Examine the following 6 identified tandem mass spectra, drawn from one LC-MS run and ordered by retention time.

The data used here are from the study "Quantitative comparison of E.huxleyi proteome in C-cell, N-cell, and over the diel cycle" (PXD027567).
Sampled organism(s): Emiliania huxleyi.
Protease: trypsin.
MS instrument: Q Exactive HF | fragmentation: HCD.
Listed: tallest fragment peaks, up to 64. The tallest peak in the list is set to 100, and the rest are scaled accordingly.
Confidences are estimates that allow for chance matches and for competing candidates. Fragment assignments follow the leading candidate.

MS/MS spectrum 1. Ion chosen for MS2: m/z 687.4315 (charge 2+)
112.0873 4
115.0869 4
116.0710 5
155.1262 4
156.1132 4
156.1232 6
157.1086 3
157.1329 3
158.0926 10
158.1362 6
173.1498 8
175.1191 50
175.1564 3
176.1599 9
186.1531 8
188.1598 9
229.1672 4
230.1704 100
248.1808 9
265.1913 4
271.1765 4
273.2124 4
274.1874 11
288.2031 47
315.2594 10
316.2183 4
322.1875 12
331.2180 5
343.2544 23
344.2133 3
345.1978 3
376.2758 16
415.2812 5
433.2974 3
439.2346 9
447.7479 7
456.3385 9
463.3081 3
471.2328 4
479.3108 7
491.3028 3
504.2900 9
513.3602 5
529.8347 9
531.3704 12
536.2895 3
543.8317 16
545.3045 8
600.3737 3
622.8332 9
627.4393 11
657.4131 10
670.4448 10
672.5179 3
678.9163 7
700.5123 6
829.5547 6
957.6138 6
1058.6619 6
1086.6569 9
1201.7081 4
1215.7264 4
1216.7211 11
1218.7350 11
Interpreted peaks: 230.1704 intact tag, 175.1191 y1, 288.2031 y2, 343.2544 b1, 543.8317 b5++, 158.0926 y1-NH3, 315.2594 a1, 1086.6569 b5, 545.3045 y4, 678.9163 prec-NH3++, 479.3108 b4++, 957.6138 b4, 1058.6619 a5, 700.5123 b2, 829.5547 b3, 112.0873 immonium R-NH3, 271.1765 y2-NH3, 157.1086 y1-H2O, 600.3737 b6++, 672.5179 a2
What it could be:
1) [+229.1629]-LK[+229.1629]EQEIR (confident)

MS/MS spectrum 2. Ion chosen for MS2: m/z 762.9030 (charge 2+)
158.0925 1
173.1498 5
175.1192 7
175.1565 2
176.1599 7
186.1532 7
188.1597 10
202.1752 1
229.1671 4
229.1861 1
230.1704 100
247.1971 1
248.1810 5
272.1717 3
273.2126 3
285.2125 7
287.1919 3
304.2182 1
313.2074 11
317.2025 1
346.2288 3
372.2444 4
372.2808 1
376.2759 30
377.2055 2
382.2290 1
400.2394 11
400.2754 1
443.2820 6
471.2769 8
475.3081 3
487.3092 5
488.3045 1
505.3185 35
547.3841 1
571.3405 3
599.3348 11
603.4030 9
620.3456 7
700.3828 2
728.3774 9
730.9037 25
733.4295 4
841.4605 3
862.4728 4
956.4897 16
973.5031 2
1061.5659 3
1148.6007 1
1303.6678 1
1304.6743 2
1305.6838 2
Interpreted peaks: 230.1704 intact tag, 505.3185 y2, 376.2759 y1, 730.9037 prec-CH4SO++, 956.4897 b7-CH4SO, 599.3348 b4-CH4SO, 400.2394 b2-CH4SO, 728.3774 b5-CH4SO, 471.2769 b3-CH4SO, 620.3456 y3, 487.3092 y2-H2O, 733.4295 y4, 862.4728 y5, 841.4605 b6-CH4SO, 1061.5659 y7, 377.2055 b1, 973.5031 y6-NH3, 1148.6007 y8
What it could be:
1) [+229.1629]-M[+15.9949]SAQELDEK[+229.1629] (confident)

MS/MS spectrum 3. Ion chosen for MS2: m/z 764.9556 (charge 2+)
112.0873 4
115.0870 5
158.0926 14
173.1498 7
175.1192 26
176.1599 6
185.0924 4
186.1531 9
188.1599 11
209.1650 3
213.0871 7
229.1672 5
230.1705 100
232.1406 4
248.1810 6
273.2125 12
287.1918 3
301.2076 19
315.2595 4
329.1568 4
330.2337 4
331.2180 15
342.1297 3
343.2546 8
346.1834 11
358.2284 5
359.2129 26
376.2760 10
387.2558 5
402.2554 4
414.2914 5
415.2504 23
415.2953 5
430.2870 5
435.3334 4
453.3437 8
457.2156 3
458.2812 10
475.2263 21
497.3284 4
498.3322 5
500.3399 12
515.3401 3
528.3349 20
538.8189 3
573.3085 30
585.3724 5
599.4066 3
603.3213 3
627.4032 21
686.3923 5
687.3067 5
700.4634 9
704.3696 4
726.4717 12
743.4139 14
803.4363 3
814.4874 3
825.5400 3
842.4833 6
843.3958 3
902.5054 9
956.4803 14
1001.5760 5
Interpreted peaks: 230.1705 intact tag, 175.1192 y1, 415.2504 b2, 627.4032 b4, 528.3349 b3, 301.2076 b1, 158.0926 y1-NH3, 500.3399 a3, 726.4717 b5, 273.2125 a1, 902.5054 y9, 387.2558 a2, 1001.5760 y10, 112.0873 immonium R-NH3, 704.3696 y7, 803.4363 y8, 825.5400 b6, 599.4066 a4, 603.3213 y6
What it could be:
1) [+229.1629]-ANLVVVTGAQATR (confident)
Another precursor seems to contribute: [+229.1629]-EVDIGVPDENGR, charge 2, m/z 764.90; its peaks: 232.1406 y2, 346.1834 y3, 458.2812 b2, 475.2263 y4, 573.3085 b3, 686.3923 b4, 687.3067 y6, 743.4139 b5, 842.4833 b6, 843.3958 y8, 956.4803 y9

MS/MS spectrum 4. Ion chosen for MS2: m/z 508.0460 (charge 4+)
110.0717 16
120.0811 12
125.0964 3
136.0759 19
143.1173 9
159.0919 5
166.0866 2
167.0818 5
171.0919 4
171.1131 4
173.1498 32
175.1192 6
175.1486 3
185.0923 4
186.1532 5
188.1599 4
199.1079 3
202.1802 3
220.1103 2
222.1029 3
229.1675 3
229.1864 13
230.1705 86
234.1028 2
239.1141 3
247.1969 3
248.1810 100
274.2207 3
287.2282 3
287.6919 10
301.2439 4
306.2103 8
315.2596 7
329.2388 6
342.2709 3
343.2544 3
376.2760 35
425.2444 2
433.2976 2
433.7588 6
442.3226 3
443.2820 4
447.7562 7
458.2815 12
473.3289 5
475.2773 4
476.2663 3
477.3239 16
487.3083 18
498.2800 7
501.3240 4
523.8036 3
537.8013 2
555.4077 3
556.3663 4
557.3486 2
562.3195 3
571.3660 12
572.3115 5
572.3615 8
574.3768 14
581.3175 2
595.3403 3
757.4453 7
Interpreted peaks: 230.1705 intact tag, 376.2760 y1, 136.0759 immonium Y, 110.0717 immonium H, 477.3239 y2, 574.3768 y3, 571.3660 b3, 458.2815 b2, 287.6919 y3++, 498.2800 b6++, 757.4453 b4, 447.7562 b5++, 329.2388 b1, 159.0919 immonium W, 301.2439 a1, 556.3663 y3-H2O, 581.3175 b8-H2O++, 537.8013 b7-H2O++, 557.3486 y3-NH3
What it could be:
1) [+229.1629]-VELWHTPSYIPTK[+229.1629] (confident)

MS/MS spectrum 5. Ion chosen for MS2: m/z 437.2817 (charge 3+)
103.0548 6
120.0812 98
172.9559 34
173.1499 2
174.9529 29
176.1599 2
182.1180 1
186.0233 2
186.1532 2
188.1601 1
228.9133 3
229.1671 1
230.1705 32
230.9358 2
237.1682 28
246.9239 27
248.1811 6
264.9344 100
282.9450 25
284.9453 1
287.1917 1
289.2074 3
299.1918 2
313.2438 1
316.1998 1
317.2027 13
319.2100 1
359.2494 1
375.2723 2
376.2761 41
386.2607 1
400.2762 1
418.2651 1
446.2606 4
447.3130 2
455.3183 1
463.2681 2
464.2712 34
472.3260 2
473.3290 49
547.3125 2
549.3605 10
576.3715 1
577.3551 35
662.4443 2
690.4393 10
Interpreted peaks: 120.0812 immonium F, 473.3290 y2, 376.2761 y1, 577.3551 b3, 464.2712 b2, 230.1705 intact tag, 237.1682 y2++, 317.2027 b1, 549.3605 a3, 690.4393 b4, 446.2606 b2-H2O, 289.2074 a1, 662.4443 a4, 359.2494 y1-NH3, 455.3183 y2-H2O
What it could be:
1) [+229.1629]-SFILFPK[+229.1629] (confident)

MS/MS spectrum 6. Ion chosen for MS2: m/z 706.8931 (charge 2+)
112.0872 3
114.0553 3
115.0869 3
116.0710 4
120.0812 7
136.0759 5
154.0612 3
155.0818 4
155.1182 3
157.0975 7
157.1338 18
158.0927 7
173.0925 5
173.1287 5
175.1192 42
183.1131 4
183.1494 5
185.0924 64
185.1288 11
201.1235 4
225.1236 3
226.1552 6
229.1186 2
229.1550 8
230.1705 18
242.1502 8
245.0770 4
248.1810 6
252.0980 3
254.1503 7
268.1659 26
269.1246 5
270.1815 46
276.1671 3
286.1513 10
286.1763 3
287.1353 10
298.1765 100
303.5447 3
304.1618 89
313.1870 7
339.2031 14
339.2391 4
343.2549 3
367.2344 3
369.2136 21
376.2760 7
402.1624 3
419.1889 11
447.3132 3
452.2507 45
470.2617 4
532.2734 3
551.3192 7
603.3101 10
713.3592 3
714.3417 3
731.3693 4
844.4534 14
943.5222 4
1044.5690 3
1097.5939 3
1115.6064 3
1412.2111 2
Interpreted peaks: 298.1765 b3, 304.1618 y2, 185.0924 b2, 270.1815 a3, 452.2507 b5-H2O, 175.1192 y1, 268.1659 int LAT-H2O, 369.2136 b4, 157.1338 int AL-CO, 844.4534 y7, 185.1288 int AL, 419.1889 y3, 603.3101 y5, 287.1353 y2-NH3, 286.1513 y2-H2O, 242.1502 int LQ, 158.0927 y1-NH3, 313.1870 int LQA, 157.0975 a2, 551.3192 b6-H2O, 173.0925 int AT, 173.1287 int TV-CO, 183.1131 int TV-H2O, 245.0770 int DE, 731.3693 y6, 470.2617 b5, 201.1235 int TV, 155.0818 int AT-H2O, 943.5222 y8, 1044.5690 y9, 112.0872 immonium R-NH3, 713.3592 y6-H2O, 532.2734 y4, 714.3417 y6-NH3, 402.1624 y3-NH3, 286.1763 int LAT, 1115.6064 y10, 114.0553 b1, 1097.5939 y10-H2O, 229.1186 int ID
What it could be:
1) [+42.0106]-AALATVLQAIDER (confident)